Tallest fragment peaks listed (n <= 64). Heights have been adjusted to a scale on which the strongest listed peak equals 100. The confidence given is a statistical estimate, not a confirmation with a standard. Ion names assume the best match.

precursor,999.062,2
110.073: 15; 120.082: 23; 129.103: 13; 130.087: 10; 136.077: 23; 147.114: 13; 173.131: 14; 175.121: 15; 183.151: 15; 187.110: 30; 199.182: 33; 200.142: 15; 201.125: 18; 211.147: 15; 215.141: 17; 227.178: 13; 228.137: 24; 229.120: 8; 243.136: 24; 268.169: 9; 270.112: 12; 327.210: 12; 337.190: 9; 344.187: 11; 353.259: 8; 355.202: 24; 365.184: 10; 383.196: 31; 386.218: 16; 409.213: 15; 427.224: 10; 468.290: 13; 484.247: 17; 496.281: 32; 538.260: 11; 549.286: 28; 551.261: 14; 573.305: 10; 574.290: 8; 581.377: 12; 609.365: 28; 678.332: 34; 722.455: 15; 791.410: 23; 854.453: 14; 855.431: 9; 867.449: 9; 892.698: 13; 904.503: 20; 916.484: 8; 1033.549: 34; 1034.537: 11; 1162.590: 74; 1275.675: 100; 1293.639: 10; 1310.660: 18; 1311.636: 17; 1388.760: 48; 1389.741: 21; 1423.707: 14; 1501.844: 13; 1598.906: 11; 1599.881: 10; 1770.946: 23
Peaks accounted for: y1 +R = 175.12, y4 +GGP = 386.22, y5 +Y = 549.29, y6 +E = 678.33, y7 +L = 791.41, y8 +L = 904.50, y9 +E = 1033.55, y10 +E = 1162.59, y11 +L = 1275.68, y12 +I = 1388.76, y13 +I = 1501.84, y14 +P = 1598.91, y16 +DG = 1770.95, b2 +II = 227.18, b5 +DGP = 496.28, b6 +I = 609.37, b7 +I = 722.46, a2 = 199.18, a5 = 468.29, a6 = 581.38, PI-CO internal = 183.15, ID-CO internal = 201.13, PI internal = 211.15, LE-CO internal = 215.14, ID internal = 229.12, LE internal = 243.14, GPI internal = 268.17, DGP internal = 270.11, IDGP internal = 383.20, imm Y = 136.08
Rank 1: IIDGPIILEELLEYGGPR
Match confidence: 0.99
Elemental formula: C92H149N21O28
Explained intensity: 61%
Cleavages seen: 13 of 17
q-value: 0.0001
Measured neutral mass: 1996.109 Da
Order taken from the database: D3-G4, G15-P17

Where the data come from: Digest: trypsin. Peptides were fragmented with HCD and the spectra were recorded on Orbitrap Fusion.